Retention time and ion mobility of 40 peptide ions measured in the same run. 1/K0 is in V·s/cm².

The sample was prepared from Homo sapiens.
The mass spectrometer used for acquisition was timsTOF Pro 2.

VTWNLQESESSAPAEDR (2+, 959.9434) RT 31.0 min; 1/K0 = 1.123
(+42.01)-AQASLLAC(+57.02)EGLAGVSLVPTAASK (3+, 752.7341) RT 81.4 min; 1/K0 = 1.073
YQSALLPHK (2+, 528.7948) RT 10.0 min; 1/K0 = 0.876
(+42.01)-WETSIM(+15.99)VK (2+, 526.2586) RT 36.8 min; 1/K0 = 0.914
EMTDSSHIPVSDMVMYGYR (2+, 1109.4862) RT 50.0 min; 1/K0 = 1.225
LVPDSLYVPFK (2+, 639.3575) RT 57.4 min; 1/K0 = 0.945
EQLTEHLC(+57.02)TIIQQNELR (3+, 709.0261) RT 50.5 min; 1/K0 = 0.896
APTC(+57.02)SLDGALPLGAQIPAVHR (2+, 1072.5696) RT 52.7 min; 1/K0 = 1.250
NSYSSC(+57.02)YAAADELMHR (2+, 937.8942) RT 30.5 min; 1/K0 = 1.179
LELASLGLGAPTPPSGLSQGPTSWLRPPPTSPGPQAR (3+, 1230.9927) RT 77.0 min; 1/K0 = 1.122
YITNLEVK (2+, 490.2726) RT 22.3 min; 1/K0 = 0.849
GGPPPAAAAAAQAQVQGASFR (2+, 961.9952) RT 33.8 min; 1/K0 = 1.154
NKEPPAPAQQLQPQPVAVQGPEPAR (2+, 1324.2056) RT 28.1 min; 1/K0 = 1.331
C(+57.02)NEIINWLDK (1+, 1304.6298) RT 52.7 min; 1/K0 = 0.841
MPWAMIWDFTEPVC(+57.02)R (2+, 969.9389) RT 83.8 min; 1/K0 = 1.148
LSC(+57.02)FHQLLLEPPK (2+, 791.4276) RT 41.5 min; 1/K0 = 1.096
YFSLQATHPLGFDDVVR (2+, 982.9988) RT 56.8 min; 1/K0 = 1.243
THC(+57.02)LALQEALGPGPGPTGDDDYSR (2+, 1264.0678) RT 38.3 min; 1/K0 = 1.286
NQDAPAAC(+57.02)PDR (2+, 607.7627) RT 4.5 min; 1/K0 = 0.886
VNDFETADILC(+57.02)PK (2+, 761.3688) RT 45.6 min; 1/K0 = 1.070
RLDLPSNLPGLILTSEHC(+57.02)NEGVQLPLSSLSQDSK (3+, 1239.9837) RT 78.0 min; 1/K0 = 1.179
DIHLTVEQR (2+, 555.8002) RT 15.7 min; 1/K0 = 0.903
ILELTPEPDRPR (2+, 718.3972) RT 23.8 min; 1/K0 = 1.032
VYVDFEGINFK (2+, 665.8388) RT 58.2 min; 1/K0 = 0.973
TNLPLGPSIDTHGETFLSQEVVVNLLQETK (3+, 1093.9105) RT 81.9 min; 1/K0 = 1.111
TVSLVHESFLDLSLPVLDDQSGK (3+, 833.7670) RT 79.5 min; 1/K0 = 0.959
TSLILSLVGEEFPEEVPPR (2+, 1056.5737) RT 81.0 min; 1/K0 = 1.204
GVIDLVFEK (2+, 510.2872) RT 55.8 min; 1/K0 = 0.848
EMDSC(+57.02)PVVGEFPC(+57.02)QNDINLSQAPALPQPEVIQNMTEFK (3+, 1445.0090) RT 81.1 min; 1/K0 = 1.215
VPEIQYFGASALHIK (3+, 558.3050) RT 51.6 min; 1/K0 = 0.869
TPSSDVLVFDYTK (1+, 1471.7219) RT 47.2 min; 1/K0 = 0.780
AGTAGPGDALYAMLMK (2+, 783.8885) RT 68.8 min; 1/K0 = 1.060
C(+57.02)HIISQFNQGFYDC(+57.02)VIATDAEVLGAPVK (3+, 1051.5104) RT 78.4 min; 1/K0 = 1.074
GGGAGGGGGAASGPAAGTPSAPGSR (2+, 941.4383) RT 7.8 min; 1/K0 = 1.086
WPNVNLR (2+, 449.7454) RT 31.1 min; 1/K0 = 0.792
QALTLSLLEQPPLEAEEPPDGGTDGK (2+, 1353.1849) RT 73.8 min; 1/K0 = 1.348
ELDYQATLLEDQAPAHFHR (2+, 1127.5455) RT 40.8 min; 1/K0 = 1.331
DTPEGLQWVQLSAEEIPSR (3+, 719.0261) RT 72.2 min; 1/K0 = 0.904
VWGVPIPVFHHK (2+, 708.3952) RT 44.6 min; 1/K0 = 1.022
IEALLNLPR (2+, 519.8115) RT 45.9 min; 1/K0 = 0.891